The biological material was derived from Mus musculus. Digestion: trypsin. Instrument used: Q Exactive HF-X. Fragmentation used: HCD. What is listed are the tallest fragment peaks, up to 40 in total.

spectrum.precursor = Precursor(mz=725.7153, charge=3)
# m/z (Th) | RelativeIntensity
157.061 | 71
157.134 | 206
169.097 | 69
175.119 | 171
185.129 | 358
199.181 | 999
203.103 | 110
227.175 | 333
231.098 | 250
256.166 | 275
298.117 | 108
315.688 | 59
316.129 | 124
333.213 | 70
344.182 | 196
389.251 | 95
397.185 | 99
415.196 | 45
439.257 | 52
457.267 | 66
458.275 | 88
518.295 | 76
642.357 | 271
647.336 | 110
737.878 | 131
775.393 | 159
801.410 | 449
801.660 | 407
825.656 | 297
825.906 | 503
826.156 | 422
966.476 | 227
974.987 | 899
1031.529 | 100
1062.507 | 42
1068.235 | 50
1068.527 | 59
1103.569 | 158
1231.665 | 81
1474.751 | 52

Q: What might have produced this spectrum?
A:
* LITELMNEKNTLQEENKK: confident, 99%

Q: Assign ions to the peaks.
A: 199.18 -> a2, 203.10 -> int(TE-CO), 227.18 -> b2, 231.10 -> int(TE), 344.18 -> int(ITE), 389.25 -> y3, 439.26 -> b4-H2O, 457.27 -> b4, 518.30 -> y4, 647.34 -> y5, 737.88 -> y12^2, 775.39 -> y6, 966.48 -> y16-NH3^2, 974.99 -> y16^2, 1031.53 -> y17^2, 1103.57 -> y9, 1231.67 -> y10, 1474.75 -> y12